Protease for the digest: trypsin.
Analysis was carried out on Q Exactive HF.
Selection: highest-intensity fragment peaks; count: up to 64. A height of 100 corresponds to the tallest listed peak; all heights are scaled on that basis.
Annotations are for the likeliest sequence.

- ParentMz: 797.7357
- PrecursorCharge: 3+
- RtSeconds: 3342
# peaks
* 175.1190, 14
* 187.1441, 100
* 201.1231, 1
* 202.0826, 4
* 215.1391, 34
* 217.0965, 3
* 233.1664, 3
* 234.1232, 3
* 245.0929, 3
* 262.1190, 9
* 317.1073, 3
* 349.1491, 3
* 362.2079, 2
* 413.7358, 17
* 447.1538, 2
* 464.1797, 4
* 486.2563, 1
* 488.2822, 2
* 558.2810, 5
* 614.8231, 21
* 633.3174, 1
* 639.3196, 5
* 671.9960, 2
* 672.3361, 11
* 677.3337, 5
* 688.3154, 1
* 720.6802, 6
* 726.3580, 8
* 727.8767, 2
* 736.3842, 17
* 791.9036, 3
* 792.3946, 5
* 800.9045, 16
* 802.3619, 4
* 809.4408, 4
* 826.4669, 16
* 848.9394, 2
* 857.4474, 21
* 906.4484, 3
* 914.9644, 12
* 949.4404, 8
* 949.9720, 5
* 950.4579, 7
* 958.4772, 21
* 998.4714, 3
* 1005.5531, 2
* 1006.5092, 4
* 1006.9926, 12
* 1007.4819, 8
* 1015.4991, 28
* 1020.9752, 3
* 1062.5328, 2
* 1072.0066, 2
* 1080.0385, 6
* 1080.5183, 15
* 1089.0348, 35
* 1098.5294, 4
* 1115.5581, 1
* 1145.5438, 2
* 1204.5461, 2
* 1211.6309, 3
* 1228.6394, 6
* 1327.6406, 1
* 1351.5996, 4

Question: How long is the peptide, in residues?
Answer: Its length is 21 residues.

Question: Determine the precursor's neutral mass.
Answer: Evaluating 3 × (m/z − 1.00728) gives 2390.185 Da.

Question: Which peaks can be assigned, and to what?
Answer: y1 at 175.1190, y7 at 826.4669, y7^2 at 413.7358, y10 at 1115.5581, y10^2 at 558.2810, y11 at 1228.6394, y11^2 at 614.8231, y12^2 at 672.3361, y13^2 at 736.3842, y14^2 at 800.9045, y15^2 at 857.4474, y16^2 at 914.9644, y17^2 at 958.4772, y18^2 at 1015.4991, y18^3 at 677.3337, y19^2 at 1089.0348, y19^3 at 726.3580, b2 at 215.1391, b3 at 362.2079, y7-NH3 at 809.4408, y10-NH3 at 1098.5294, y13-NH3^2 at 727.8767, y14-H2O^2 at 791.9036, y14-NH3^2 at 792.3946, y15-NH3^2 at 848.9394, y16-NH3^2 at 906.4484, y17-NH3^2 at 949.9720, y18-NH3^2 at 1006.9926, y19-NH3^2 at 1080.5183, b10-H2O at 1145.5438, a2 at 187.1441, int. IS at 201.1231, int. NS at 202.0826, int. FN-CO at 234.1232, int. FN at 262.1190, int. NSD at 317.1073, int. FNS at 349.1491, int. FNSD at 464.1797, int. DIEK at 486.2563

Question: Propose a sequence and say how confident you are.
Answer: TLFNSDIEKDISSDTSGHLRR
How sure: 0.99
Competing matches: none